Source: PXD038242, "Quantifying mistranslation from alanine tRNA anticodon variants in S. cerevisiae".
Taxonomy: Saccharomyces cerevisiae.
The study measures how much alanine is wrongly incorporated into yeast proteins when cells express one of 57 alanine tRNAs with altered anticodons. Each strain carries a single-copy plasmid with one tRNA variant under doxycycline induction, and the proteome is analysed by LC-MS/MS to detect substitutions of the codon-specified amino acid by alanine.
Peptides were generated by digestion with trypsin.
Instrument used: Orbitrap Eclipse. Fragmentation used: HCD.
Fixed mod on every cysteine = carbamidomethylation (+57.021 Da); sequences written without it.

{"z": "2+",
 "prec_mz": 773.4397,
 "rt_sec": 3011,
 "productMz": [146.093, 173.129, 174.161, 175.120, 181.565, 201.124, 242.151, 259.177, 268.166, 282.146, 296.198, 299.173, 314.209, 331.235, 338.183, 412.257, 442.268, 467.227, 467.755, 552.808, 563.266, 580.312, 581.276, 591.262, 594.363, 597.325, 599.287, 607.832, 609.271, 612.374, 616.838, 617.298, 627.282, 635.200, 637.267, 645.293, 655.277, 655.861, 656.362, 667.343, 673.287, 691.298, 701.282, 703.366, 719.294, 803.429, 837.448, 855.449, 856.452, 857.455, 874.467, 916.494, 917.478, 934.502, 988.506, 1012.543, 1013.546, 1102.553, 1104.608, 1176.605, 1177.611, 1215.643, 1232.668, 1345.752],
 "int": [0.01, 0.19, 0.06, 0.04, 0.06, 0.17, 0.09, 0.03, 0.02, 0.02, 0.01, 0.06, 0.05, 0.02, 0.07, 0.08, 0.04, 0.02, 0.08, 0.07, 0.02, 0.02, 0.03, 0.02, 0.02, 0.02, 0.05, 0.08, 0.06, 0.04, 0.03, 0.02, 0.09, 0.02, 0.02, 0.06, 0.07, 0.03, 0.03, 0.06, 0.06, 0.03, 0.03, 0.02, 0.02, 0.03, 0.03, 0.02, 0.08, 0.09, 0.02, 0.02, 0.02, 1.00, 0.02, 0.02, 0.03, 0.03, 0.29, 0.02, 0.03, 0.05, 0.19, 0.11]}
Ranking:
1. TVIQK(ac)PK(ac)SLEYR (90%)
Mods: acetylation on K5 and acetylation on K7
Molecular formula: C70H116N18O21
Monoisotopic mass: 1544.8562 Da
Mass error: +5.6 ppm
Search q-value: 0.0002
Source protein: Multisubstrate pseudouridine synthase 7 (PUS7, Q08647)
Organism: Saccharomyces cerevisiae
Precursor neutral mass: 1544.865 Da
Ion assignments:
  173.129 a2
  175.120 y1
  201.124 b2
  242.151 int(IQ)
  268.166 int(K(ac)P)
  296.198 b3-18
  299.173 int(QK(ac))
  314.209 b3
  338.183 y2
  412.257 int(IQK(ac))
  442.268 b4
  467.227 y3
  467.755 y7^2+
  552.808 y8^2+
  580.312 y4
  594.363 b5-18
  597.325 int(PK(ac)SLE)
  607.832 y9-18^2+
  612.374 b5
  616.838 y9^2+
  667.343 y5
  837.448 y6
  916.494 y7-18
  917.478 y7-17
  934.502 y7
  1104.608 y8
  1215.643 y9-17
  1232.668 y9
  1345.752 y10